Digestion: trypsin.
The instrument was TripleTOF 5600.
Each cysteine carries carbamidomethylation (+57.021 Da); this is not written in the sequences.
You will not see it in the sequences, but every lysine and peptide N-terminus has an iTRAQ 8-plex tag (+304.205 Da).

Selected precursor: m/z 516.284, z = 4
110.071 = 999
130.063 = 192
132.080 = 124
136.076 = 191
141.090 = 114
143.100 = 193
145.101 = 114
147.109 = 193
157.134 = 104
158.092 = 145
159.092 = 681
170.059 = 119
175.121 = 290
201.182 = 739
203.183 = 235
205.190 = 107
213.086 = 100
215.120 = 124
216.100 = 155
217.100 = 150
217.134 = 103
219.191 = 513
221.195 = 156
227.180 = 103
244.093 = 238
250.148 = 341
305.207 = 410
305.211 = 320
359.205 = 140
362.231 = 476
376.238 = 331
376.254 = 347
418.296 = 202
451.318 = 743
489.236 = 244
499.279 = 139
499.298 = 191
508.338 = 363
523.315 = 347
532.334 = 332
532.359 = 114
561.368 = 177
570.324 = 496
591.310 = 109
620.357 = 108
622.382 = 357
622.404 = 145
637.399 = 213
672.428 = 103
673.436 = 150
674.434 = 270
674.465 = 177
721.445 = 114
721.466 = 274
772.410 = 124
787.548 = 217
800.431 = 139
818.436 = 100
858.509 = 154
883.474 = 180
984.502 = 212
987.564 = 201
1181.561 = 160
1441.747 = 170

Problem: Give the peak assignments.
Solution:
immonium H: 110.071
immonium W: 159.092
b(2) 2+: 250.148
cleaved tag: 305.211
b(4) 2+: 359.205
b(1): 362.231
y(1): 451.318
b(2): 499.298
b(3): 570.324
b(8) 2+: 591.310
y(2): 637.399
b(5)-H2O: 800.431
b(5): 818.436

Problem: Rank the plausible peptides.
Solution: GHAFTTFDPFWK, 0.90

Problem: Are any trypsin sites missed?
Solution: The peptide contains none.

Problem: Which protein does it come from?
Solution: Photolyase/cryptochrome alpha/beta domain-containing protein (Ahy_A09g043435, A0A445BIA0), residues 145 to 156 (other genes whose proteins hold it: 2).